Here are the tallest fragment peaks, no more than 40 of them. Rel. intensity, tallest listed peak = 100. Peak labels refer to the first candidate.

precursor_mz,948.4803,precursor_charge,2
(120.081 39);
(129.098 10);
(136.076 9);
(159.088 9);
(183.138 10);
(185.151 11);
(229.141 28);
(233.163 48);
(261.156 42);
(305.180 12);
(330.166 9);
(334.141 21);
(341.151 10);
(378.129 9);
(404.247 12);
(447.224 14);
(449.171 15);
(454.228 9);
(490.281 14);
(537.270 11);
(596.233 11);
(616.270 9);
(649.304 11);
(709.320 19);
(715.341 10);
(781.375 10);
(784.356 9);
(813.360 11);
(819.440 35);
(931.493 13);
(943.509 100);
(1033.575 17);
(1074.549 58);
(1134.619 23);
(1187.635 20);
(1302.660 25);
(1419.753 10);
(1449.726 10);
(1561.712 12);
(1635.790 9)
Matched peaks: [(490.281, "y4+"), (943.509, "y8+"), (1074.549, "y9+"), (1187.635, "y10+"), (1302.660, "y11+"), (1449.726, "y12+"), (1635.790, "y14+"), (261.156, "b2+"), (447.224, "b4+"), (709.320, "b6+"), (233.163, "a2+"), (334.141, "internal FAD"), (378.129, "internal DFD"), (454.228, "internal PENL"), (120.081, "imm F")]
Best match: IFADFDIMPENLTIEK
ID confidence: 90%
Modified residues: none
Chemical formula: C87H134N18O27S
Theoretical neutral mass: 1894.9387 Da
Mass error: +3.9 ppm
Share of listed intensity explained: 57%
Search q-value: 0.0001
Observed mass: 1894.946 Da
Stretches of unproven order: I1-F2, A3-D4, P9-L12, T13-K16
Probable second peptide in the scan: IDTFGDLTTIGGAMVVTGK (2+), giving y3+ 305.180, b3+ 330.166, y4+ 404.247, y9+ 819.440, y11+ 1033.575, y12+ 1134.619, y15+ 1419.753

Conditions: Digestion was done with trypsin.